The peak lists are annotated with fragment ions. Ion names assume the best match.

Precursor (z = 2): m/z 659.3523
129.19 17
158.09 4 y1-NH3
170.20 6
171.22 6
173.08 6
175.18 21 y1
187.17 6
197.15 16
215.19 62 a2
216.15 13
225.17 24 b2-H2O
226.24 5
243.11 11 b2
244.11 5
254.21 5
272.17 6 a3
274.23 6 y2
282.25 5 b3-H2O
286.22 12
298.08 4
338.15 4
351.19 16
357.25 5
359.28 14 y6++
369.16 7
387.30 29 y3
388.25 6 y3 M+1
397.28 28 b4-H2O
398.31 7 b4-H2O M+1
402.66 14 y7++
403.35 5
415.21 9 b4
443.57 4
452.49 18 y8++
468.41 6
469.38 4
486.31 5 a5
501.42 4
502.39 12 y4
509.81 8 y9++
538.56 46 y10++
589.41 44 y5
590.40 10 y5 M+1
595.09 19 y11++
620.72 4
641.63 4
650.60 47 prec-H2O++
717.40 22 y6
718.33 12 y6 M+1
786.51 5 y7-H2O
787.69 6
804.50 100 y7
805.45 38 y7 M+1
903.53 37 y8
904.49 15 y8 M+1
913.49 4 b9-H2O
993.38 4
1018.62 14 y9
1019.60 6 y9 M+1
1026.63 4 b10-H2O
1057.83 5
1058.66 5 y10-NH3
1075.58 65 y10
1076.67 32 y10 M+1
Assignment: ELGDVSKSDLVR
Chance of being right: 99%
Mods: none
Molecular formula: C55H96N16O21
Calculated monoisotopic mass: 1316.6936 Da
Matched intensity: 82%
Cleavages seen: 11 of 11
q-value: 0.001
Neutral mass: 1316.690 Da
Order not fixed by the main ion series: none

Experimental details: The proteins had been digested by trypsin. Fragmentation was carried out by HCD, with Orbitrap Fusion as the instrument. MS2 resolution: low (0.5 m/z tolerance).